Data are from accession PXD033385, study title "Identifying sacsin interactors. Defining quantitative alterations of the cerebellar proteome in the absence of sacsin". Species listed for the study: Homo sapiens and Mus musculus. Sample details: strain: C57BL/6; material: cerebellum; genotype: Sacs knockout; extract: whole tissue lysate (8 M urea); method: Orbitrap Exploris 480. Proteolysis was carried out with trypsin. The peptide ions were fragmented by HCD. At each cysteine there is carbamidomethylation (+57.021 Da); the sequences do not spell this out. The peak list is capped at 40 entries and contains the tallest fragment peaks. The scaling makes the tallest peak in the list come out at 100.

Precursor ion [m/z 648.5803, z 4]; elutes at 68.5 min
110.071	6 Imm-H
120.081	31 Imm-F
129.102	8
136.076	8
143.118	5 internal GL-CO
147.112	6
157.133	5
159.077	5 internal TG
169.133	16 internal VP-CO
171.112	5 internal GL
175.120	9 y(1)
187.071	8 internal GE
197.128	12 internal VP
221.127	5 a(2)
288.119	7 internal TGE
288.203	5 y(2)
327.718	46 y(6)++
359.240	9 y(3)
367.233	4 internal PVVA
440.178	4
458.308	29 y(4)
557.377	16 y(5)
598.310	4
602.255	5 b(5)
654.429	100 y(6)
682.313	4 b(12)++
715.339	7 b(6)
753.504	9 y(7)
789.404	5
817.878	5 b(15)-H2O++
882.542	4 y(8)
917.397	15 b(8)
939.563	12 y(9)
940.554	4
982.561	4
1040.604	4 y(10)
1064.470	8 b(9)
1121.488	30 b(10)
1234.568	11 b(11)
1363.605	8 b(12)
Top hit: TFSHELSDFGLESTTGEVPVVAIR
Posterior probability: 99%
Chemical formula: C115H179N29O39 | Bonds covered: 17 of 23 | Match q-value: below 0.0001 | Protein match: Protein disulfide-isomerase A3 (Pdia3, P27773) | Residues: 306-329 | Taxon: Mus musculus | Neutral mass: 2590.292 Da | Residues whose order the peaks leave open: T1-E5, S7-D8, S13-T14